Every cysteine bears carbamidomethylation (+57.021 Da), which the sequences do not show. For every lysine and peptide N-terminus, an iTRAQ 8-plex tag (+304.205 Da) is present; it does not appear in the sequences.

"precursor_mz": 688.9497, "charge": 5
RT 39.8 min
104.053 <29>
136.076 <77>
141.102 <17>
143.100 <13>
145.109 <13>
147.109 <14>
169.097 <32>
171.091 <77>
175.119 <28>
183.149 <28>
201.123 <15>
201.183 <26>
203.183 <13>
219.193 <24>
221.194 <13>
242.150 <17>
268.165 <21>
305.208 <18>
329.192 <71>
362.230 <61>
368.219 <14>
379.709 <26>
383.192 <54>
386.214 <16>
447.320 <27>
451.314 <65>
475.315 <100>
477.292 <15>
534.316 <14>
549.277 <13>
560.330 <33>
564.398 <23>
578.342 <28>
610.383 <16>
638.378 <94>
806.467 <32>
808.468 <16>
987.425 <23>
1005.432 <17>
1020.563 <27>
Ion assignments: y1 at 175.119, y9 at 1005.432, b1 at 362.230, b2 at 475.315, b3 at 638.378, b5 at 806.467, b7 at 1020.563, y3-H2O at 329.192, y4-H2O at 386.214, y5-H2O at 549.277, y9-H2O at 987.425, a2 at 447.320, a3 at 610.383, int PA-CO at 141.102, int PA at 169.097, int LQ at 242.150, int PAV at 268.165, int PAVD at 383.192, Imm-M at 104.053, Imm-Y at 136.076, intact tag at 305.208
Match: GIYPAVDPLGSTSTMLQADIVGDEHYGTAR via the M+2 peak, 0.60; else anything else, 0.40

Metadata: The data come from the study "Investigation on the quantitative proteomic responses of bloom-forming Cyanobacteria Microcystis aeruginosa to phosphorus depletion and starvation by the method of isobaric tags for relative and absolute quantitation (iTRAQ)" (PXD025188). This one is from Microcystis aeruginosa. Sample details: strain: FACHB-905; material: cells; medium: BG-11 with varied phosphorus; time: 7 days; mixed conditions: phosphorus 5.4 mg/L (2 replicates), 0.054 mg/L (3 replicates), 0 mg/L (3 replicates); fraction: SCX fraction 6. Proteins were subjected to digestion with trypsin. Fragmentation: HCD; instrument: Q Exactive HF.